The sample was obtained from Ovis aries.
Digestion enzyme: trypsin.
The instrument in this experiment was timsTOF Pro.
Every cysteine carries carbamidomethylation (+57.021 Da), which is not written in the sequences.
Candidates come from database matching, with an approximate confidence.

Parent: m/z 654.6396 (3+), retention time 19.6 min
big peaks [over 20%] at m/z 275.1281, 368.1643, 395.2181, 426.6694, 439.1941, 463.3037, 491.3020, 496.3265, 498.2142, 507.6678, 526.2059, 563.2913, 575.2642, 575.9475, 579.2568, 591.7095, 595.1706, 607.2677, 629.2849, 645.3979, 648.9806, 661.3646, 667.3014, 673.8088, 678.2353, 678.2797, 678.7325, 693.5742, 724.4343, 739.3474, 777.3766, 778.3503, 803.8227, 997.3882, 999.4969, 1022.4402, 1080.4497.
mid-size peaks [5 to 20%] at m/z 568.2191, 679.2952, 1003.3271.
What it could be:
1. (-17.03)-QQTEHAVEGDCDIHVLK [90%]
Calculated monoisotopic mass: 1960.8949 Da
Explained intensity: 17%
Bond coverage: 4 of 16
Observed mass: 1960.897 Da
Fragment assignments: 496.3265 = y4, 724.4343 = y6, 999.4969 = y8, 678.2797 = b6